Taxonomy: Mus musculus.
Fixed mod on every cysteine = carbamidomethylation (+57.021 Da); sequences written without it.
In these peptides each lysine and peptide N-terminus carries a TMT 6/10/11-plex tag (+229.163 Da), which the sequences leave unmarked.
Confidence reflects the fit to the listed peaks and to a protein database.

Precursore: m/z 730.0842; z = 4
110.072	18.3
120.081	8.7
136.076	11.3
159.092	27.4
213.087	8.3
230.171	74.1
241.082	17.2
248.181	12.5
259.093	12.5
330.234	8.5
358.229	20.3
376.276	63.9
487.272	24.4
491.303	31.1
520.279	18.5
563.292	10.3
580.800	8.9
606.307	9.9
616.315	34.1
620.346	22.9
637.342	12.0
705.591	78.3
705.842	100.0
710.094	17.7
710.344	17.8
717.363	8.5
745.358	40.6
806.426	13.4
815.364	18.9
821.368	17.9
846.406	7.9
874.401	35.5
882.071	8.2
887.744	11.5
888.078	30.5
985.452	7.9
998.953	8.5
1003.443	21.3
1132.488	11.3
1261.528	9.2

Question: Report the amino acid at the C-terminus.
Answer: Lysine (K).

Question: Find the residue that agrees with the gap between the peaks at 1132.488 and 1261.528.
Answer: For a gap of 129.040, the match is glutamate (E), with residue mass 129.043.

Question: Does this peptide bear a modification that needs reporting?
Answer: Yes, it has phosphorylation on S12.

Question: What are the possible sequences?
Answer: QEEEEEEEERLS(ph)REWEDK
Reliability: 0.99

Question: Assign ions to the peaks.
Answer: 159.092 -> Imm-W | 230.171 -> tag ion | 241.082 -> int(EE-H2O) | 259.093 -> int(EE) | 330.234 -> a1 | 358.229 -> b1 | 376.276 -> y1 | 487.272 -> b2 | 491.303 -> y2 | 580.800 -> y7-H3PO4^2 | 616.315 -> b3 | 620.346 -> y3 | 637.342 -> y8-H3PO4^2 | 705.591 -> parent-H3PO4^4 | 705.842 -> parent-H3PO4^4+i | 717.363 -> a4 | 745.358 -> b4 | 806.426 -> y4 | 846.406 -> a5 | 874.401 -> b5 | 1003.443 -> b6 | 1132.488 -> b7 | 1261.528 -> b8

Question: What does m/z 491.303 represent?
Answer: The peak at m/z 491.303 is assigned to y2, which represents the last 2 residues (DK), charge 1+.

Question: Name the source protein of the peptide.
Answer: Chromogranin-A (Chga, P26339), residues 339 to 356.

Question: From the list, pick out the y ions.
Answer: y1, y2, y3 and y4.